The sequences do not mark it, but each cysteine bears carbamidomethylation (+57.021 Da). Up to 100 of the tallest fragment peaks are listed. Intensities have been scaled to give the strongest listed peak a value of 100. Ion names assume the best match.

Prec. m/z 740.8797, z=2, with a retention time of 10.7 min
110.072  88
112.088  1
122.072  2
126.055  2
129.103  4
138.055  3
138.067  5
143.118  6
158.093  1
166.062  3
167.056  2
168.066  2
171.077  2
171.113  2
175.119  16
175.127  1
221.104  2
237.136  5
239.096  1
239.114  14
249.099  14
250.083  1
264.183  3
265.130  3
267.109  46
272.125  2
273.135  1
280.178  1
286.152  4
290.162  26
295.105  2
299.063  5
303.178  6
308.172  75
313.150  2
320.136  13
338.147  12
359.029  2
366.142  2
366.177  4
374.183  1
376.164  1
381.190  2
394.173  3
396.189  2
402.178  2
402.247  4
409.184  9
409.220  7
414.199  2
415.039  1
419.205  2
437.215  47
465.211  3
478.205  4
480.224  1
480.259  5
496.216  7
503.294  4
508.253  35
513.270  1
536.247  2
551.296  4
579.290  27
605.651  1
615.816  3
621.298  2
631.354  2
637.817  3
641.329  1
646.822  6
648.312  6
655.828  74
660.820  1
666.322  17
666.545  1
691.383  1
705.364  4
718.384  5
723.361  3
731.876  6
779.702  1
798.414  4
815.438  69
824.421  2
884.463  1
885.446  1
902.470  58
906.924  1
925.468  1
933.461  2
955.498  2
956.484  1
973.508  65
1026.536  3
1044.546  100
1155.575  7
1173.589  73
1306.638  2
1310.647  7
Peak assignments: y1+ +R (175.119), y2+ +Q (303.178), y3+ +V (402.247), y4+ +T (503.294), y5+ +Q (631.354), y6+ +S (718.384), y7+ +P (815.438), y8+ +S (902.470), y9+ +A (973.508), y10+ +A (1044.546), y11+ +E (1173.589), y12+ +H (1310.647), y12++ (655.828), y13++ +V (705.364), b2+ +AV (171.113), b3+ +H (308.172), b4+ +E (437.215), b5+ +A (508.253), b6+ +A (579.290), b7+ +S (666.322), b13+ (1306.638), y1-NH3+ (158.093), y2-NH3+ (286.152), y7-NH3+ (798.414), y8-H2O+ (884.463), y8-NH3+ (885.446), y9-H2O+ (955.498), y9-NH3+ (956.484), y10-H2O+ (1026.536), y11-H2O+ (1155.575), y12-H2O++ (646.822), b3-H2O+ (290.162), b4-H2O+ (419.205), b7-H2O+ (648.312), a2+ (143.118), a3+ (280.178), a4+ (409.220), a5+ (480.259), a6+ (551.296), precursor-H2O++ (731.876), int. VH (237.136), int. HE-CO (239.114), int. HE-H2O (249.099), int. HE (267.109), int. EAA (272.125), int. PSQ (313.150), int. HEA-H2O (320.136), int. HEA (338.147), int. VHE (366.177), int. HEAA (409.184), int. PSQT (414.199), int. PSQTV (513.270), int. PSQTVQ (641.329), imm H (110.072), imm R-NH3 (112.088)
Suggested sequence: AVHEAASPSQTVQR
Estimated confidence: 0.99
Monoisotopic mass: 1479.7430 Da
Intensity explained: 91%
Bonds covered: 13 of 13
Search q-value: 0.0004
Order not fixed by the main ion series: none

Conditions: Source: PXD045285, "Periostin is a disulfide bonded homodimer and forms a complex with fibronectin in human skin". Derived from Homo sapiens. Proteins were cut into peptides with trypsin. MS/MS on Orbitrap Eclipse, fragmentation by HCD.